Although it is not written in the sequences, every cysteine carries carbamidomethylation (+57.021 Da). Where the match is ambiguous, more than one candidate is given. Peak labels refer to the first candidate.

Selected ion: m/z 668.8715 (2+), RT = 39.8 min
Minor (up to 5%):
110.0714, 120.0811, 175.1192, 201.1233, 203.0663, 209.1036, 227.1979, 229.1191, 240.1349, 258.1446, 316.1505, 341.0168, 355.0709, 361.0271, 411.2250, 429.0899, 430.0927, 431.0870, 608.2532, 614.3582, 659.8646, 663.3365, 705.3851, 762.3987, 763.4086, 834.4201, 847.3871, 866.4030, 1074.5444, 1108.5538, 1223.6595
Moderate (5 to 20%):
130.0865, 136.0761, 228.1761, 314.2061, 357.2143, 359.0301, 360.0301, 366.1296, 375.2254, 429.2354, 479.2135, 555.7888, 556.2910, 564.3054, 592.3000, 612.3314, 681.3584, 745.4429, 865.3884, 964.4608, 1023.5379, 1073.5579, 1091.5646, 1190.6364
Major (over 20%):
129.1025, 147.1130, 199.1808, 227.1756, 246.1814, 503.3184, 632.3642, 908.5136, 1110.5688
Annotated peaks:
147.1130 → y1 +K
246.1814 → y2 +V
375.2254 → y3 +E
503.3184 → y4 +K
632.3642 → y5 +E
745.4429 → y6 +I
908.5136 → y7 +Y
1023.5379 → y8 +D
1110.5688 → y9 +S
555.7888 → y9 2+
1223.6595 → y10 +L
612.3314 → y10 2+
227.1756 → b2 +LL
314.2061 → b3 +S
429.2354 → b4 +D
592.3000 → b5 +Y
705.3851 → b6 +I
834.4201 → b7 +E
1091.5646 → b9 +KE
1190.6364 → b10 +V
129.1025 → y1-H2O
130.0865 → y1-NH3
357.2143 → y3-H2O
614.3582 → y5-H2O
411.2250 → b4-H2O
1073.5579 → b9-H2O
1074.5444 → b9-NH3
199.1808 → a2
564.3054 → a5
659.8646 → precursor-H2O 2+
201.1233 → LS internal
203.0663 → SD internal
229.1191 → EV internal
240.1349 → EK-H2O internal
258.1446 → EK internal
316.1505 → LSD internal
366.1296 → SDY internal
479.2135 → LSDY internal
136.0761 → imm Y
556.2910 → y9 2+ M+1
Leading candidate: LLSDYIEKEVK, probability 99%
Formula: C61H101N13O20; Mass error: -0.1 ppm; Intensity explained: 87%; Bonds covered: 10 of 10

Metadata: Organism: Homo sapiens. Proteins were proteolysed with trypsin. Fragmented using HCD.